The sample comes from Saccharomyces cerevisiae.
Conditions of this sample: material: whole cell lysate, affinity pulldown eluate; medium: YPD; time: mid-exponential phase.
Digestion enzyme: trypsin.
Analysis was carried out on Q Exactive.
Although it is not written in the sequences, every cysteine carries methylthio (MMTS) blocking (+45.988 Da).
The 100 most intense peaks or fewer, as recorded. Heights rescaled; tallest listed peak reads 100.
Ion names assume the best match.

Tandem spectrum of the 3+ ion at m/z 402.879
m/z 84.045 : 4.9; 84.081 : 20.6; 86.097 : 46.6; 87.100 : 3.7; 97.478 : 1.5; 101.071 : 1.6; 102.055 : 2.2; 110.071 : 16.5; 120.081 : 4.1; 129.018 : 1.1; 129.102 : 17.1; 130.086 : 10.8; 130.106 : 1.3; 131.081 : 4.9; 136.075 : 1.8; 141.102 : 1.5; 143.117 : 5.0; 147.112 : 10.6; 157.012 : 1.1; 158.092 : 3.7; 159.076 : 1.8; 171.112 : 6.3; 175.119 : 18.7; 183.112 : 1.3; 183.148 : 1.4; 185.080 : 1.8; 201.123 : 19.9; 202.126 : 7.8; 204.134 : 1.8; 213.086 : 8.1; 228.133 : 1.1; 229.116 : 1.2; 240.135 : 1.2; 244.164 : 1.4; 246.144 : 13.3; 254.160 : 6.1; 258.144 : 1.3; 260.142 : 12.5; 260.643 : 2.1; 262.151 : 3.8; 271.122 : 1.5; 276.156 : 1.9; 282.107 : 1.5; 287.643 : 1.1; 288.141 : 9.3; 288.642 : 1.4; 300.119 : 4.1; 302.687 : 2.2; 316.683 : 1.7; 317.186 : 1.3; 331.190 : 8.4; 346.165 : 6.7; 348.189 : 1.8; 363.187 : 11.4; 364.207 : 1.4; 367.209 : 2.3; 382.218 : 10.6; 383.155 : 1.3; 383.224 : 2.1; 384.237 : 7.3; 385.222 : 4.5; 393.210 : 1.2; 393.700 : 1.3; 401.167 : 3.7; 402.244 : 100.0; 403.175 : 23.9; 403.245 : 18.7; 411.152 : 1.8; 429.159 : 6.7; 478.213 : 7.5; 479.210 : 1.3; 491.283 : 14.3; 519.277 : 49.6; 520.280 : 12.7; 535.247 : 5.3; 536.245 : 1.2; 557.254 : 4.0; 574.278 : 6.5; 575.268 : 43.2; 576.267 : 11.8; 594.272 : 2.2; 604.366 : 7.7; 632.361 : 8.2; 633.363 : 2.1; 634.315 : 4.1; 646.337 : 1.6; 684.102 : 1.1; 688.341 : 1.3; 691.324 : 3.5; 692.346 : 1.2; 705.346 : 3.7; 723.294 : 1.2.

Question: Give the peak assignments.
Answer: 147.112 y1; 276.156 y2; 363.187 y3; 478.213 y4; 575.268 y5; 254.160 b2; 382.218 b3; 519.277 b4; 260.142 b4^2; 632.361 b5; 316.683 b5^2; 129.102 y1-H2O; 130.086 y1-NH3; 258.144 y2-H2O; 557.254 y5-H2O; 364.207 b3-H2O; 491.283 a4; 604.366 a5; 213.086 internal PD; 282.107 internal PDS-H2O; 300.119 internal PDS; 429.159 internal PDSE; 688.341 internal PQHLPD; 84.045 imm E-H2O; 84.081 imm K-NH3; 86.097 imm L/I; 101.071 imm Q; 102.055 imm E; 110.071 imm H; 87.100 imm L/I M+1; 130.106 y1-H2O M+1; 260.643 b4^2 M+1; 317.186 b5^2 M+1; 383.224 b3 M+1; 520.280 b4 M+1; 576.267 y5 M+1; 633.363 b5 M+1

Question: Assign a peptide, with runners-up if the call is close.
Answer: RPQHLPDSEK
Chance of being right: 99%

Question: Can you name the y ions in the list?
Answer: y1, y2, y3, y4 and y5.

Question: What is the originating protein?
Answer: Protein SNQ2 (SNQ2, P32568), residues 956 to 965.

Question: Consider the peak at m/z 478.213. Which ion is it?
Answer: That peak, m/z 478.213, is y4: the last 4 residues (DSEK), charge 1+.

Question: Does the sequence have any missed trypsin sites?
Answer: Zero.